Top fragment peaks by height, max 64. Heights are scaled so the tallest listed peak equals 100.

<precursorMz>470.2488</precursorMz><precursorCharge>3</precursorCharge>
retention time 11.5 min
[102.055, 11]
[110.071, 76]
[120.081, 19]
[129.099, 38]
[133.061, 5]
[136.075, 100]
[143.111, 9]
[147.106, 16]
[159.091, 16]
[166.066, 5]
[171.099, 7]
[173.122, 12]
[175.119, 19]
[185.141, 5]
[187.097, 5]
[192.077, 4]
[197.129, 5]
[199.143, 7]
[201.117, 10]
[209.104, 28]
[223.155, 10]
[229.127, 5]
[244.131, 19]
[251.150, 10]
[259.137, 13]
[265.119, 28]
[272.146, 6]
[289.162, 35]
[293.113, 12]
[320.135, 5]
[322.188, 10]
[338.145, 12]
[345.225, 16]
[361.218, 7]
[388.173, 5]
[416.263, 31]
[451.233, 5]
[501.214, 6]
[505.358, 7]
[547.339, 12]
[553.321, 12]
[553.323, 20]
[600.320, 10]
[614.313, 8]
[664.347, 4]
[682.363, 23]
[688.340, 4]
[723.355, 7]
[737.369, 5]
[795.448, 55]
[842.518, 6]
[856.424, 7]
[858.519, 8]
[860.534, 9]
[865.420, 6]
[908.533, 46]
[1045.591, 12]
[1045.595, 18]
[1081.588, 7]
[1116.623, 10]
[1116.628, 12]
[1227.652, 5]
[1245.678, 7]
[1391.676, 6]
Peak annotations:
ion	m/z
y1	175.119
y3	345.225
y4	416.263
y5	553.321
y6	682.363
y7	795.448
y8	908.533
y9	1045.591
y10	1116.628
y11	1245.678
b2	293.113
b4	501.214
b7	856.424
y6-H2O	664.347
y11-H2O	1227.652
a2	265.119
internal AH	209.104
internal HI-CO	223.155
internal HI	251.150
internal EAH-H2O	320.135
internal AHI	322.188
internal EAH	338.145
internal EAHI	451.233
immonium E	102.055
immonium H	110.071
immonium Y	136.075
Best hit: YEAHILEHAGIR - 0.99
Modified residues: none | Formula: C63H97N19O18 | Precursor error: -0.9 ppm | Explained intensity: 59% | Cleavages seen: 10 of 11 | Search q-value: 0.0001 | Neutral mass: 1407.725 Da | Order not fixed by the main ion series: G10-I11

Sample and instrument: The proteins underwent trypsin digestion.